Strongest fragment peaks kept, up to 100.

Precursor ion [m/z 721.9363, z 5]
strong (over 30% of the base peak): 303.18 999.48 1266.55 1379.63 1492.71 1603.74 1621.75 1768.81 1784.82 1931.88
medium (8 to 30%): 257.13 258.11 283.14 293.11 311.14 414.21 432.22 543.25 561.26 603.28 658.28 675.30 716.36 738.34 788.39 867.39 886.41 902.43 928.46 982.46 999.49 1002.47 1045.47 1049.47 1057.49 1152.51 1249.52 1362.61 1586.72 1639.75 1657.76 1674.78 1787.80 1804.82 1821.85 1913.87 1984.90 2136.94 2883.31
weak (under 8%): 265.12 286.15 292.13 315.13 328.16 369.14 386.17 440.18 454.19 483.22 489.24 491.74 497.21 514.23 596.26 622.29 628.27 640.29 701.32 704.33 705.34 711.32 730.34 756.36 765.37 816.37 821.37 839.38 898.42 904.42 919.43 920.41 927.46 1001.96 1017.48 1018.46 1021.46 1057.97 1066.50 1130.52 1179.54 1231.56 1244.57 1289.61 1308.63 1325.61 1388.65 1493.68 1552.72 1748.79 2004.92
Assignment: unknown
Measured neutral mass: 3604.645 Da

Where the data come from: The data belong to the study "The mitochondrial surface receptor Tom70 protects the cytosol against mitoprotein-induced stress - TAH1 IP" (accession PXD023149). Species: Saccharomyces cerevisiae. Experimental condition: material: cell lysate; extract: GFP-Trap immunoprecipitate. The sample was digested using trypsin. The experiment used Q Exactive HF as its mass spectrometer. Fragments with a clear isotope pattern were recalculated as singly charged ions.